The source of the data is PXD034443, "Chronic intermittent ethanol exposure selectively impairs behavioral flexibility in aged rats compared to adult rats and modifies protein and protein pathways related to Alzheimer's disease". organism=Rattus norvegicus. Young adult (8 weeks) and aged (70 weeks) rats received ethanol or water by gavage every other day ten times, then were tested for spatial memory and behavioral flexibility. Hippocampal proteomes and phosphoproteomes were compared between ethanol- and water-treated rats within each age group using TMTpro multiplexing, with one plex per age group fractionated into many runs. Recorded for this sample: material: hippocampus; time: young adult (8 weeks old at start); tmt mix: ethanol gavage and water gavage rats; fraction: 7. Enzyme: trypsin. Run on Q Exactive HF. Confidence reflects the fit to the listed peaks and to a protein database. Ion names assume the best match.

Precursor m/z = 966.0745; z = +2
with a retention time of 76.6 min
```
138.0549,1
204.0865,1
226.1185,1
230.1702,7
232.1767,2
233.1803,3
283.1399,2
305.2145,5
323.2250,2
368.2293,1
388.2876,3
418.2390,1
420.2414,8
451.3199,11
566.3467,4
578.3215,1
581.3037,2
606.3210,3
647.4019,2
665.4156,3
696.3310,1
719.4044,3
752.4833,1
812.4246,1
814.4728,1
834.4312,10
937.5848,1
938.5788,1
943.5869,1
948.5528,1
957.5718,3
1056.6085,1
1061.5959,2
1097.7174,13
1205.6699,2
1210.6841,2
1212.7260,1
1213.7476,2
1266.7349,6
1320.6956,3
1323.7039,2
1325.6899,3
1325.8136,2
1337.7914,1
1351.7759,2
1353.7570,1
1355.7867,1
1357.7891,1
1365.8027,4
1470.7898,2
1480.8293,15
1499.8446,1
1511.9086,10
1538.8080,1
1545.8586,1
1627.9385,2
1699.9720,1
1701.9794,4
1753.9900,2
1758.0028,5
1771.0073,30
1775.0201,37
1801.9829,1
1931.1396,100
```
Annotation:
- 451.32: y1 +K(tmtpro)
- 566.35: y2 +D
- 665.42: y3 +V
- 1097.72: y4 +K(tmtpro)
- 1511.91: y7 +WLD
- 420.24: b1 +(tmtpro)-D
- 606.32: b2 +W
- 719.40: b3 +L
- 834.43: b4 +D
- 1266.73: b5 +K(tmtpro)
- 1365.80: b6 +V
- 1480.83: b7 +D
- 647.40: y3-18
- 578.32: a2
- 1931.14: precursor
- 305.21: cleaved tag
Call: (tmtpro)-DWLDK(tmtpro)VDK(tmtpro)
Probability correct: 99%
Modified residues: a TMTpro tag on the N-terminus, a TMTpro tag on K5 and a TMTpro tag on K8 | Chemical formula: C70[13C]21H146N14[15N]6O24 | Theoretical neutral mass: 1930.1345 Da | Precursor error: -0.1 ppm | Share of listed intensity explained: 57% | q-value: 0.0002 | Protein's organism: Rattus norvegicus | Order taken from the database: none